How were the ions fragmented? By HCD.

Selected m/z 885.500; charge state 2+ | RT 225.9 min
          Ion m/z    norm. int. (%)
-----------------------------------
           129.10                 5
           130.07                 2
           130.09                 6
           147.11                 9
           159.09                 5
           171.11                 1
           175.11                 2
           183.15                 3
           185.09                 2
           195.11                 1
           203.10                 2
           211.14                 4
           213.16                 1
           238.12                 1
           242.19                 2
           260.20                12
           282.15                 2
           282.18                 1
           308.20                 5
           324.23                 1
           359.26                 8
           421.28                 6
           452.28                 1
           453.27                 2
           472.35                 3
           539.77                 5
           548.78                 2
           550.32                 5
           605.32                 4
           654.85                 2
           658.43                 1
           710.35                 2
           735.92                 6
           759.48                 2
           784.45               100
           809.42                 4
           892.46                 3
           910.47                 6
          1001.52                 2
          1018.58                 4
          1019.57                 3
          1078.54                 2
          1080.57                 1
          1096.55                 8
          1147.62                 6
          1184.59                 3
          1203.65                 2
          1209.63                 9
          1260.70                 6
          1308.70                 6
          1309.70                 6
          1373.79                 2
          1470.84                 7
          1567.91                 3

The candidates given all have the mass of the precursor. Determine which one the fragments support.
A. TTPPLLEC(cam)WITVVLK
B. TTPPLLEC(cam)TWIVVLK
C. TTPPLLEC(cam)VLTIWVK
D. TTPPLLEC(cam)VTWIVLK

The answer is TTPPLLEC(cam)VTWIVLK, option D.

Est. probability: 0.99
Marked peaks: 147.11 = y1+; 260.20 = y2+; 359.26 = y3+; 472.35 = y4+; 658.43 = y5+; 759.48 = y6+; 1018.58 = y8+; 1147.62 = y9+; 1260.70 = y10+; 1373.79 = y11+; 1470.84 = y12+; 735.92 = y12++; 1567.91 = y13+; 784.45 = y13++; 203.10 = b2+; 129.10 = y1-H2O+; 130.09 = y1-NH3+; 242.19 = y2-H2O+; 185.09 = b2-H2O+; 282.15 = b3-H2O+; 175.11 = a2+; 183.15 = internal PL-CO; 195.11 = internal PP; 211.14 = internal PL; 213.16 = internal IV; 308.20 = internal PPL; 324.23 = internal PLL; 421.28 = internal PPLL; 453.27 = internal PLLE; 550.32 = internal PPLLE; 710.35 = internal PPLLEC(cam); 159.09 = immonium W